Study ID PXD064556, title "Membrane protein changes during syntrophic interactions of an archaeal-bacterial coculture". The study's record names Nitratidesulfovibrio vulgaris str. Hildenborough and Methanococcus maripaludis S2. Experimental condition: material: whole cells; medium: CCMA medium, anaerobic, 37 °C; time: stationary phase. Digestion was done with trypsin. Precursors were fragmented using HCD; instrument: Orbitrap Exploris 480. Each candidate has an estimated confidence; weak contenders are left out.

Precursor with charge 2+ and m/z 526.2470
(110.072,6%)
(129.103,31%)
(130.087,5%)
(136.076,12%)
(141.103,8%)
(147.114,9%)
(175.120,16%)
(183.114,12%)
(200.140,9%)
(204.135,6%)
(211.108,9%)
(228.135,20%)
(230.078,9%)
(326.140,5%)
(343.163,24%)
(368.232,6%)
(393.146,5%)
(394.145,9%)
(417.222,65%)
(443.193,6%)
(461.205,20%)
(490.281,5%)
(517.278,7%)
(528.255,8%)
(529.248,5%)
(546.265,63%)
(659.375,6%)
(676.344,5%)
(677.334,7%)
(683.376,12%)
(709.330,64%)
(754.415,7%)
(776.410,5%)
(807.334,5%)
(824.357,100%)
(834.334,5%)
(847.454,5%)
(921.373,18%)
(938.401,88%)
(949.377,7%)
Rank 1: INDYEGANR (secure)
Chemical formula: C43H66N14O17 | Precursor error: +6.1 ppm | Explained intensity: 72% | Bond coverage: 6 of 8 | Organism: Nitratidesulfovibrio vulgaris | Neutral mass: 1050.479 Da
What each peak is: 175.12 = y1, 417.22 = y4, 546.27 = y5, 709.33 = y6, 824.36 = y7, 938.40 = y8, 228.14 = b2, 343.16 = b3, 528.26 = y5-H2O, 807.33 = y7-NH3, 921.37 = y8-NH3, 211.11 = b2-NH3, 326.14 = b3-NH3, 200.14 = a2, 230.08 = internal ND, 136.08 = imm Y